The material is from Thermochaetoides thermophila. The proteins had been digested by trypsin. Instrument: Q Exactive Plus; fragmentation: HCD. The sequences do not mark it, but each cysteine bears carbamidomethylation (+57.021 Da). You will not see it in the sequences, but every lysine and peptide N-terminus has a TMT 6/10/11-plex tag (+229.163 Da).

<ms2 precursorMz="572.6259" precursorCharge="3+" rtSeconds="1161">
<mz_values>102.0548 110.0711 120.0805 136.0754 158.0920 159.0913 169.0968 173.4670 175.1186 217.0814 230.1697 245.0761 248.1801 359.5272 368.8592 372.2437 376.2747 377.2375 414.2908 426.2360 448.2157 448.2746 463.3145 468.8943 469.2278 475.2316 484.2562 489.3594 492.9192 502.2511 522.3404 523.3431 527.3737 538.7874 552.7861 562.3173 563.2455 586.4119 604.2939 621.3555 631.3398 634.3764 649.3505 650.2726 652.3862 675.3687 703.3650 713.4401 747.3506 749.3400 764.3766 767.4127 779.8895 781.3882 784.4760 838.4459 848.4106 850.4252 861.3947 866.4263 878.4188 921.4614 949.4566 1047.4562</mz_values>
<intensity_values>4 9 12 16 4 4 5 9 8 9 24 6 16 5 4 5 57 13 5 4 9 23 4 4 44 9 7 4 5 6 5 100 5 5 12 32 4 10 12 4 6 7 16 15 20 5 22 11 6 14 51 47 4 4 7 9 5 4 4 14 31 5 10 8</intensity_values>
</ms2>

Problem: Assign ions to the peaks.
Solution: 376.2747 [y(1) +K], 523.3431 [y(2) +F], 652.3862 [y(3) +E], 767.4127 [y(4) +N[+0.9840]], 838.4459 [y(5) +A], 377.2375 [b(1) +F], 448.2746 [b(2) +A], 562.3173 [b(3) +N], 649.3505 [b(4) +S], 764.3766 [b(5) +D], 878.4188 [b(6) +N], 949.4566 [b(7) +A], 634.3764 [y(3)-H2O], 631.3398 [b(4)-H2O], 747.3506 [b(5)-NH3], 861.3947 [b(6)-NH3], 1047.4562 [b(8)-NH3], 621.3555 [a(4)], 850.4252 [a(6)], 921.4614 [a(7)], 217.0814 [int N[+0.9840]E-CO], 245.0761 [int N[+0.9840]E], 102.0548 [imm(E)], 120.0805 [imm(F)], 230.1697 [whole tag]

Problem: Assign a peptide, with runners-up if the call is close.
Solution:
* FANSDNAN[+0.9840]EFK, very strong, 99%

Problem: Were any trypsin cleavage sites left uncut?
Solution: There are none.